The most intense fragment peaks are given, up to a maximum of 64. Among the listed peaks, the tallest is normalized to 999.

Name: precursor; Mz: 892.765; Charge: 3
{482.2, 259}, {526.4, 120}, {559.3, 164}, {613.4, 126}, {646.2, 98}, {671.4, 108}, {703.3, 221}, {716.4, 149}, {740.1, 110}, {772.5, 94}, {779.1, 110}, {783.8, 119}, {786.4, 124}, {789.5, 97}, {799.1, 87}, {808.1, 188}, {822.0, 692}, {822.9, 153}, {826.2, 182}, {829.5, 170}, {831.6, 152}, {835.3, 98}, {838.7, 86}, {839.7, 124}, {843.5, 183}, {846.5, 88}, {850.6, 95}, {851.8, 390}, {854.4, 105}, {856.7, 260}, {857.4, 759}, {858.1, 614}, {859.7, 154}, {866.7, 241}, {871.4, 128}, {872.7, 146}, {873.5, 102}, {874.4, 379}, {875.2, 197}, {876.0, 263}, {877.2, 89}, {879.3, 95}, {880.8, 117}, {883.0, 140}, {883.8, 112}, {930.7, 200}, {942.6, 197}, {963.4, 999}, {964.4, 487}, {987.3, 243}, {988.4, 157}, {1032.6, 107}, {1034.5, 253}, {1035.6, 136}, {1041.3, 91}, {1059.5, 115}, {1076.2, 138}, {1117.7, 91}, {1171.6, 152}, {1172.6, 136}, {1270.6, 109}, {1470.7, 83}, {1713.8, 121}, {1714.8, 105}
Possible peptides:
1) VVEVVSGDC[Carbamidomethyl]IIVADDAAPYGSPSAER | 90%
Elemental formula: C114H182N30O42S
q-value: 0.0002
Neutral mass: 2675.273 Da
Peak annotations: [(963.4, "y9"), (857.4, "b17^2"), (822.0, "b16^2"), (964.4, "y9 M+1"), (1034.5, "y10"), (866.7, "y17^2"), (703.3, "y7"), (559.3, "y5"), (1171.6, "b11"), (1076.2, "y21^2"), (1172.6, "b11 M+1"), (1035.6, "y10 M+1"), (613.4, "b6"), (786.4, "b15^2"), (1713.8, "b17"), (526.4, "b5"), (1059.5, "b21^2"), (1270.6, "b12"), (671.4, "b13^2"), (1032.6, "y20^2"), (1714.8, "b17 M+1")]

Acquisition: The protein sample was treated with trypsin for digestion. The data were collected using CID fragmentation. MS2 resolution: low (0.5 m/z tolerance).